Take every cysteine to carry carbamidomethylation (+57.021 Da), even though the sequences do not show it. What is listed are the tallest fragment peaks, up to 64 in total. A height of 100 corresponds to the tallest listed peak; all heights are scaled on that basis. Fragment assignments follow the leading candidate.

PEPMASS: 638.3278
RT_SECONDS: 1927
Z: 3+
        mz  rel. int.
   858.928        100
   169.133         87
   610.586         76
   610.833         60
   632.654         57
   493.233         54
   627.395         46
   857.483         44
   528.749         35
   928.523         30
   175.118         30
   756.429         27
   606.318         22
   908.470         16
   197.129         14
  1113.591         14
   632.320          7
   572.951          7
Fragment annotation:
| m/z | ion |
|---|---|
| 169.133 | a2 |
| 175.118 | y1 |
| 197.129 | b2 |
| 493.233 | b10(2+) |
| 528.749 | b11(2+) |
| 572.951 | y17(3+) |
| 627.395 | y6 |
| 632.320 | parent-H2O(3+) |
| 632.654 | parent-NH3(3+) |
| 756.429 | y7 |
| 857.483 | y8 |
| 858.928 | y17(2+) |
| 908.470 | y18(2+) |
| 928.523 | y9 |
| 1113.591 | y11 |
Peptide call: PVGNHSAHGQATEGGPLKR
Probability: 90%
Competing matches: none in contention
Elemental formula: C80H129N29O26
Theoretical neutral mass: 1911.9664 Da
Precursor mass error: -2.5 ppm
Share of listed intensity explained: 78%
Cleavages seen: 8 of 18

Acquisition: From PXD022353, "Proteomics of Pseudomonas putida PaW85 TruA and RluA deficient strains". Sample species: Pseudomonas putida KT2440. Sample conditions: strain: PaW85 (KT2440 isogenic); material: whole cells; genotype: wild type; medium: M9 glucose + casamino acids; time: mid-log phase. Proteolysis: trypsin. Instrument of acquisition: LTQ Orbitrap XL.